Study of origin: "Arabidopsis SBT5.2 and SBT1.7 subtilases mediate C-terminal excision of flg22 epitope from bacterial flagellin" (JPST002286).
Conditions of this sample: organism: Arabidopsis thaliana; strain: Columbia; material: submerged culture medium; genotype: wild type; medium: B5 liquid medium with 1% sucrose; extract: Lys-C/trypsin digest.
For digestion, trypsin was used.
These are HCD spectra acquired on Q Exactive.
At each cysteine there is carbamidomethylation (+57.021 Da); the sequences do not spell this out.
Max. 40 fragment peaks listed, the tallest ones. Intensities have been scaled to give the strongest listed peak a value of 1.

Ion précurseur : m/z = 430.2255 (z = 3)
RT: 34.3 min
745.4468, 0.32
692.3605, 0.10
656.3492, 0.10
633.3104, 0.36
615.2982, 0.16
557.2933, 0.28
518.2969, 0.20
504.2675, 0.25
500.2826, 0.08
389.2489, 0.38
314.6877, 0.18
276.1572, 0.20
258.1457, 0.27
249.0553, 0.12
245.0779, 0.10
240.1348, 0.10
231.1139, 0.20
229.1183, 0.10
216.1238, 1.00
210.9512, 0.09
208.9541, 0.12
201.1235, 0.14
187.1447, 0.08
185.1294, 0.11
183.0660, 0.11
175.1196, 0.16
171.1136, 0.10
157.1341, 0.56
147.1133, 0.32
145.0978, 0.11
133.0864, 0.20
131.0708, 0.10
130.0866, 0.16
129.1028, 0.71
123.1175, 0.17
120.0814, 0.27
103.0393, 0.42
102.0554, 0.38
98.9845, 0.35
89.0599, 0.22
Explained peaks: 102.0554 -> immonium E, 129.1028 -> y(1)-H2O, 130.0866 -> y(1)-NH3, 147.1133 -> y(1), 187.1447 -> a(2), 258.1457 -> y(2)-H2O, 276.1572 -> y(2), 504.2675 -> y(4), 615.2982 -> y(5)-H2O, 633.3104 -> y(5)
Candidate peptides:
  TIGEALAEVEEK | strong, 90%
Error: -0.9 ppm
Backbone bonds with an ion: 4 of 11